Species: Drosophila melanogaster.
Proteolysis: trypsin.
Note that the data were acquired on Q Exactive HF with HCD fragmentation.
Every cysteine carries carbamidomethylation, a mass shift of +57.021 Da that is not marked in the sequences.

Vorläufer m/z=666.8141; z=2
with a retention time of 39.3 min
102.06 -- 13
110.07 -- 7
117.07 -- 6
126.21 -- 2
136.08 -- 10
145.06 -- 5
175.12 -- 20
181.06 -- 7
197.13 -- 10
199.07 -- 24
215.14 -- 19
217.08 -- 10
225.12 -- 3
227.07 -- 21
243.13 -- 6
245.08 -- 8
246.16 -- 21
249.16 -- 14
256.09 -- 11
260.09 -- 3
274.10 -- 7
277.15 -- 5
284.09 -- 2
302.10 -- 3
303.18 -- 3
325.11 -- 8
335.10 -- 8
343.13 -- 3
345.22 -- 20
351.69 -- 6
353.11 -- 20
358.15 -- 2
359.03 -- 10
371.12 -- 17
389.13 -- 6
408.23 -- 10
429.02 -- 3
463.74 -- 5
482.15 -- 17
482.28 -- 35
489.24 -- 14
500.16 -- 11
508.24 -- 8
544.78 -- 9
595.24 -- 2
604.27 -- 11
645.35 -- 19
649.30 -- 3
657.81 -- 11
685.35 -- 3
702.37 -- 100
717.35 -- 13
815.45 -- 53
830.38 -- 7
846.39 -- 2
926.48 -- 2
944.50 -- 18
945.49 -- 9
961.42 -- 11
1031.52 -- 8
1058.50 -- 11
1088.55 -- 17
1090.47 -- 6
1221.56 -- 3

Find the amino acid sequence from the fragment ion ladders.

The 2+ precursor at m/z 666.8141 corresponds to a neutral mass of 1331.614 Da.

Here is the y series, read from the C-terminus and starting from water plus a proton (19.018):
y1 175.12: +156.10 = R
y2 246.16: +71.04 = A
y3 345.22: +99.06 = V
y4 482.28: +137.06 = H
y5 645.35: +163.07 = Y
y6 702.37: +57.02 = G
y7 815.45: +113.08 = L/I
y8 944.50: +129.05 = E
y9 1031.52: +87.02 = S
y10 1088.55: +57.03 = G
Subtract the last y ion from the whole peptide (MH+): 244.07 = a gap consistent with D + E, or M(+15.99) + P

The b series is read from the N-terminus and starts from a proton (1.007):
b2 245.08: +244.07 = a gap consistent with D + E, or M(+15.99) + P
b3 302.10: +57.02 = G
b4 389.13: +87.03 = S

What the steps support is {244.07}GSELGYHVAR; they leave the rest open. L = Leu or Ile.

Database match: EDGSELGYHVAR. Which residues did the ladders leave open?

Gap 244.07 -> ED (244.070)
The whole peptide comes to 1331.611 Da, against 1331.614 measured.

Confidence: secure
Fragment annotation:
  702.37 y6
  815.45 y7
  482.28 y4
  246.16 y2
  227.07 b2-H2O
  175.12 y1
  345.22 y3
  215.14 int. EL-CO
  645.35 y5
  944.50 y8
  371.12 b4-H2O
  1088.55 y10
  102.06 a1
  500.16 b5-H2O
  657.81 parent-H2O++
  136.08 imm Y
  217.08 a2
  408.23 y7++
  544.78 y10++
  245.08 b2
  1031.52 y9
  110.07 imm H
  274.10 a3
  117.07 int. GS-CO
  351.69 y6++
  243.13 int. EL
  389.13 b4
  145.06 int. GS
  463.74 y8-H2O++
  302.10 b3
  225.12 int. EL-H2O
  685.35 y6-NH3
  260.09 int. DGS
  284.09 b3-H2O
  358.15 int. GYH
  926.48 y8-H2O